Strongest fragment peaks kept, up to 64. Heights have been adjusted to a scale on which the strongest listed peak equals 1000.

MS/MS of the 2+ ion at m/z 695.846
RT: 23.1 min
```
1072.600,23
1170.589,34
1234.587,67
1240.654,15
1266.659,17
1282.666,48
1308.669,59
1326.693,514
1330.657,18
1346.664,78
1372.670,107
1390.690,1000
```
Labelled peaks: 1072.60 is y9 | 1390.69 is precursor
Putative IDs:
1. (ac)-M(ox)ETPSQRRATR - weak

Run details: This one is from Homo sapiens. The sample: strain: HCT116; material: colon cancer cells. These are peptides measured without any protease digest. These spectra were measured on Orbitrap Fusion Lumos.